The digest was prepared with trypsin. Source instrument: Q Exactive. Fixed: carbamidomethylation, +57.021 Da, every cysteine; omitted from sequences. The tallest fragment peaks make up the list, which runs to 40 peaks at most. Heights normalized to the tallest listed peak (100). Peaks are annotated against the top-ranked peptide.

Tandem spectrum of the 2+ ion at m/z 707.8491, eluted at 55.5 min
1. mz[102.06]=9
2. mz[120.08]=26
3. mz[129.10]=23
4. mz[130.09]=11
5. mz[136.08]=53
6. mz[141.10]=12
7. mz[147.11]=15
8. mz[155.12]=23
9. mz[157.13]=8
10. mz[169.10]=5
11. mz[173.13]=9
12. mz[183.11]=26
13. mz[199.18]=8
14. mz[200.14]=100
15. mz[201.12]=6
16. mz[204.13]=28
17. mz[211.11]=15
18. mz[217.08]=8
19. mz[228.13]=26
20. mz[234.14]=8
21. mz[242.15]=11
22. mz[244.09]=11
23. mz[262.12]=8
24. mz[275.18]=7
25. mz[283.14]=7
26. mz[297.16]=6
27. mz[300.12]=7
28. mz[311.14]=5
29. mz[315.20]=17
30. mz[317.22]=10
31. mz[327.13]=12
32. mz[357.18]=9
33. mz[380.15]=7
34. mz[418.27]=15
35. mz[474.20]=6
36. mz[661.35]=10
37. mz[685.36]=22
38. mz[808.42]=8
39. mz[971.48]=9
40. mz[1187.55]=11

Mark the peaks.
y1 147.11
y2 204.13
y3 317.22
y4 418.27
y6 661.35
y7 808.42
y8 971.48
y10 1187.55
b2 228.13
y1-H2O 129.10
y1-NH3 130.09
b2-NH3 211.11
b3-H2O 297.16
a2 200.14
internal-LS-CO 173.13
internal-LS-H2O 183.11
internal-LS 201.12
internal-SE 217.08
internal-NE 244.09
internal-FN 262.12
internal-YF-CO 283.14
internal-YF 311.14
internal-SEY 380.15
immonium E 102.06
immonium F 120.08
immonium Y 136.08

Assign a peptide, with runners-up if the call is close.
NLSEYFNETIGK
Certainty: near certain

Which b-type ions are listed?
b2.

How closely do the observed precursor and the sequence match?
That is an error of +4.3 ppm, since the calculated m/z is 707.8461.

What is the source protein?
Methyl-accepting chemotaxis protein (HMPREF9195_00228, A0AA87TFH6, Treponema medium), residues 345 to 356.